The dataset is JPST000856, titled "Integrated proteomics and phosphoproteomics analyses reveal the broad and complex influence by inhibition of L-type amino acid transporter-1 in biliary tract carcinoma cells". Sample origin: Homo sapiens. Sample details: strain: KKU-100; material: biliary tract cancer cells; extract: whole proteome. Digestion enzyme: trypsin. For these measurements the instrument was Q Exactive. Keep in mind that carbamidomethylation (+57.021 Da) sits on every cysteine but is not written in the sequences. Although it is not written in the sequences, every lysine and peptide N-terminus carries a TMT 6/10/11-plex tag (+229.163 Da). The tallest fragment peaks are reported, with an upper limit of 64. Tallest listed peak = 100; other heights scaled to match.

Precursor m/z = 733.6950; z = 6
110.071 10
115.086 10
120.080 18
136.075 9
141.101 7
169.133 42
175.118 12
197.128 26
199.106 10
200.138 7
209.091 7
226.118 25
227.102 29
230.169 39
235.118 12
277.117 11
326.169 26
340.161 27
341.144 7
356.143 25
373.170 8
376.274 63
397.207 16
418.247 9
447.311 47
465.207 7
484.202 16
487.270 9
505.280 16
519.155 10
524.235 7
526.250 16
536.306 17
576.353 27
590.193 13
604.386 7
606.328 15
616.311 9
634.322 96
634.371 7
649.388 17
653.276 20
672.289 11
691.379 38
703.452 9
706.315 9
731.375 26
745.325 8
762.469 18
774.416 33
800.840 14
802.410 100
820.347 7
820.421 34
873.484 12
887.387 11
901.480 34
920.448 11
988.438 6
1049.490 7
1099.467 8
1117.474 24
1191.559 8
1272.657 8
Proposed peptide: STSEPAVPPEEAEPHTEPEEQVPVEAEPQNIEDEAK (90%)
Calculated mass: 4396.1124 Da | Mass error: +3.2 ppm | Intensity explained: 75% | Bonds covered: 12 of 35 | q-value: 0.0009 | Protein: Aspartyl/asparaginyl beta-hydroxylase (ASPH, Q12797) | Species: Homo sapiens | Observed mass: 4396.126 Da | Order taken from the database: S1-T2, P8-E27, P28-I31
Peak assignments: y_1 at 376.274, y_2 at 447.311, y_3 at 576.353, y_4 at 691.379, y_5 at 820.421, y_9 at 1272.657, b_2 at 418.247, b_3 at 505.280, b_4 at 634.322, b_5 at 731.375, b_6 at 802.410, b_7 at 901.480, b_3-H2O at 487.270, b_4-H2O at 616.311, a_4 at 606.328, a_6 at 774.416, a_7 at 873.484, int. VP-CO at 169.133, int. VP at 197.128, int. EP-CO at 199.106, int. EP-H2O at 209.091, int. PQ at 226.118, int. EP at 227.102, int. PH at 235.118, int. PVE at 326.169, int. PQN at 340.161, int. PEE at 356.143, int. EPAV at 397.207, int. EPHT at 465.207, int. PEEQ at 484.202, int. PPEEA at 524.235, int. PVEAE at 526.250, int. PPEEAE at 653.276, immonium H at 110.071, tag ion at 230.169